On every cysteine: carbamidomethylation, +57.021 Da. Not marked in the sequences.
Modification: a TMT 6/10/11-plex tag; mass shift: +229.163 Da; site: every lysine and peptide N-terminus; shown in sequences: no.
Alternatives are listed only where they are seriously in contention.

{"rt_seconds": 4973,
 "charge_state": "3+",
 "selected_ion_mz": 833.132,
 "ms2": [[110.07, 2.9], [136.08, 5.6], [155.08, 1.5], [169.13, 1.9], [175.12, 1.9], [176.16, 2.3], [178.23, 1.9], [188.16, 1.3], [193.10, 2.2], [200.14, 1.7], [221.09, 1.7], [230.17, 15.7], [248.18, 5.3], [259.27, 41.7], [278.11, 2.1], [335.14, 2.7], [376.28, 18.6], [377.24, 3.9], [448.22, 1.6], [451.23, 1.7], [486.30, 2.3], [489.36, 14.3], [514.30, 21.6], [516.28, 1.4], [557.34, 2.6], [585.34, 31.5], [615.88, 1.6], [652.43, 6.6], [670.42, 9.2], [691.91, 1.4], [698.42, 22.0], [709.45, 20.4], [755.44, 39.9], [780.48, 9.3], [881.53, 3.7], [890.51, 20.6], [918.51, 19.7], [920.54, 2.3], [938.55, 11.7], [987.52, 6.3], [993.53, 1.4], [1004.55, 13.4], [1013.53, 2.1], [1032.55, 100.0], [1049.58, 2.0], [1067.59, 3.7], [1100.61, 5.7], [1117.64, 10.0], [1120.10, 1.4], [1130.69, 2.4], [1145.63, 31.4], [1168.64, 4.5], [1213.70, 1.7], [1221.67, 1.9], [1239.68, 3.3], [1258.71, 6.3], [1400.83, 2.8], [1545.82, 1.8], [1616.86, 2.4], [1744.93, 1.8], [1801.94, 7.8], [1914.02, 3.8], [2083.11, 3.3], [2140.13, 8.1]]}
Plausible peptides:
* FHAIGYNILATEGTAGYLK: confident, 99%
PTMs: only the fixed ones
Chemical formula: C111[13C]8H183N25[15N]2O31
Theoretical neutral mass: 2496.3782 Da
Share of listed intensity explained: 80%
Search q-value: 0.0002
Protein's organism: Bacillus subtilis
Neutral mass: 2496.374 Da
Peak annotations: 110.07 [imm H]; 136.08 [imm Y]; 193.10 [internal-GY-CO]; 221.09 [internal-GY]; 230.17 [intact tag]; 278.11 [internal-YN]; 335.14 [internal-GYN]; 376.28 [y1]; 377.24 [b1]; 448.22 [internal-IGYN]; 486.30 [a2]; 489.36 [y2]; 514.30 [b2]; 557.34 [a3]; 585.34 [b3]; 652.43 [y3]; 670.42 [a4]; 698.42 [b4]; 709.45 [y4]; 755.44 [b5]; 780.48 [y5]; 881.53 [y6]; 890.51 [a6]; 918.51 [b6]; 920.54 [y7-H2O]; 938.55 [y7]; 1004.55 [a7]; 1032.55 [b7]; 1049.58 [y8-H2O]; 1067.59 [y8]; 1117.64 [a8]; 1145.63 [b8]; 1168.64 [y9]; 1221.67 [y10-H2O]; 1239.68 [y10]; 1258.71 [b9]; 1616.86 [b13]

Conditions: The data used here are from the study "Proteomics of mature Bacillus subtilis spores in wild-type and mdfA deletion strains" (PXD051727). Sample source (organism): Bacillus subtilis PY79. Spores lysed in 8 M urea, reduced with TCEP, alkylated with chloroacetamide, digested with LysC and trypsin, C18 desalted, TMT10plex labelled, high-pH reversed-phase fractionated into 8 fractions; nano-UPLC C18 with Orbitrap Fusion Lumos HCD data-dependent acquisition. Sample details: strain: PY79; material: mature spores; extract: high pH reversed-phase peptide fraction; fraction: 7. The digestion used trypsin.